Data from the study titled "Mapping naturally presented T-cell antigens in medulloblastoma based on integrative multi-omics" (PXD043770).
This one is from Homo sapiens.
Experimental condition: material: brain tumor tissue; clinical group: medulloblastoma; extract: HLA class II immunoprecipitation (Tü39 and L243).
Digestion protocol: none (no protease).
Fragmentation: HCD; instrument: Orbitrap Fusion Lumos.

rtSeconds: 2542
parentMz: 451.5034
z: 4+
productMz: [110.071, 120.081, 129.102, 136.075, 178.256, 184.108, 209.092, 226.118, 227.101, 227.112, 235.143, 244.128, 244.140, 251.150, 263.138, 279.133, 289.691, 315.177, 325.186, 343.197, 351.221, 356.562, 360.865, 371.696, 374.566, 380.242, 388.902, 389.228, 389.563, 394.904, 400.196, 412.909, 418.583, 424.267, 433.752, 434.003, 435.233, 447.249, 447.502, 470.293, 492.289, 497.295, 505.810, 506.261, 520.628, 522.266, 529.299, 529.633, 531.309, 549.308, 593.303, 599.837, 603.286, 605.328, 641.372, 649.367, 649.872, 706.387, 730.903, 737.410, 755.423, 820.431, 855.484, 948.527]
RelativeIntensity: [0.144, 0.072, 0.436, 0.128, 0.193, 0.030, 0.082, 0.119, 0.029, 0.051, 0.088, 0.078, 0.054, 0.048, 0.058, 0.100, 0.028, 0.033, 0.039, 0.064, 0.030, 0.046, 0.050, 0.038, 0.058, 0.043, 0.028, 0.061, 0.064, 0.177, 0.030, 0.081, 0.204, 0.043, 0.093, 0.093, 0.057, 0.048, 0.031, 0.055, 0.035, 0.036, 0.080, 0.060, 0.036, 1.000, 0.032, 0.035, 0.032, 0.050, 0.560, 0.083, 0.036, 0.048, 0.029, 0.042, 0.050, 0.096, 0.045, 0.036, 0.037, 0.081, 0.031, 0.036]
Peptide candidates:
1. DKVYVHLKNLASRPY | 98%
Explained intensity: 60% | Backbone bonds with an ion: 12 of 14 | Protein's organism: Homo sapiens
Assigned peaks: 279.133 (y2) | 435.233 (y3) | 522.266 (y4) | 593.303 (y5) | 706.387 (y6) | 820.431 (y7) | 948.527 (y8) | 531.309 (y9^2) | 599.837 (y10^2) | 649.367 (y11^2) | 730.903 (y12^2) | 520.628 (y13^3) | 244.128 (b2) | 343.197 (b3) | 506.261 (b4) | 605.328 (b5) | 371.696 (b6^2) | 492.289 (b8^2) | 549.308 (b9^2) | 641.372 (b11^2) | 226.118 (b2-H2O) | 227.101 (b2-NH3) | 325.186 (b3-H2O) | 447.249 (prec-NH3^4) | 235.143 (int. VY-CO) | 244.140 (int. SR) | 251.150 (int. HL) | 263.138 (int. VY) | 315.177 (int. ASR) | 400.196 (int. YVH) | 110.071 (imm H) | 136.075 (imm Y) | 447.502 (prec-NH3^4+i) | 649.872 (y11^2+i)